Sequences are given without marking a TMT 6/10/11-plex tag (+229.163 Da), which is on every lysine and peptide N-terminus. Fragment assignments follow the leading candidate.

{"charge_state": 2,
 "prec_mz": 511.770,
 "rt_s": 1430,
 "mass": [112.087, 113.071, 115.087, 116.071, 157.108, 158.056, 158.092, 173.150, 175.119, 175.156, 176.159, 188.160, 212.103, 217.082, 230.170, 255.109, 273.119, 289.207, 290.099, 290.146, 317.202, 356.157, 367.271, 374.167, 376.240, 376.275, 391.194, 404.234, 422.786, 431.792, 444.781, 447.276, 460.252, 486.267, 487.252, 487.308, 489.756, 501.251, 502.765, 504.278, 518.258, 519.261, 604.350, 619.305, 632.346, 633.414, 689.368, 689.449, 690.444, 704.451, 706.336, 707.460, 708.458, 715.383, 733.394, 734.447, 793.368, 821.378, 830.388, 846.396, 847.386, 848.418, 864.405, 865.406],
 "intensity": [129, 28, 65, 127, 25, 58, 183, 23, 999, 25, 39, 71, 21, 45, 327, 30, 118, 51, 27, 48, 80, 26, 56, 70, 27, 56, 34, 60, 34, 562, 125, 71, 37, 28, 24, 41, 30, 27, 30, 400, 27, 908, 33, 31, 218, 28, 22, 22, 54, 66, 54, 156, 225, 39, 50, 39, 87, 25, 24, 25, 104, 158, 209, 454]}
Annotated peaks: [(175.12, "y1"), (290.15, "y2"), (391.19, "y3"), (504.28, "y4"), (619.31, "y5"), (706.34, "y6"), (317.20, "b1"), (404.23, "b2"), (519.26, "b3"), (632.35, "b4"), (733.39, "b5"), (848.42, "b6"), (157.11, "y1-H2O"), (158.09, "y1-NH3"), (273.12, "y2-NH3"), (374.17, "y3-NH3"), (486.27, "y4-H2O"), (487.25, "y4-NH3"), (501.25, "b3-H2O"), (715.38, "b5-H2O"), (289.21, "a1"), (376.24, "a2"), (604.35, "a4"), (502.77, "precursor-H2O++"), (217.08, "int TD"), (112.09, "imm. R-NH3"), (230.17, "tag ion")]
What it could be:
* SSDLTDR (prob. 0.99)
PTMs: only the fixed ones | Chemical formula: C38[13C]4H72N11[15N]O17 | Calculated monoisotopic mass: 1021.5243 Da | Matched intensity: 57% | Cleavages seen: 6 of 6 | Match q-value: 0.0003 | Protein: Aquaporin-1 (AQP1, P29972) | Neutral mass: 1021.525 Da

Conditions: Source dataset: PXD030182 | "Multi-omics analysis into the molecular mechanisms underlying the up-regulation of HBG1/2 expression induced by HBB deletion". Sample source (organism): Homo sapiens. Sample conditions: strain: HUDEP2; material: cells; mixed conditions: wild type and HBB knockout. Proteolytic enzyme: trypsin. Acquired on LTQ Orbitrap with HCD.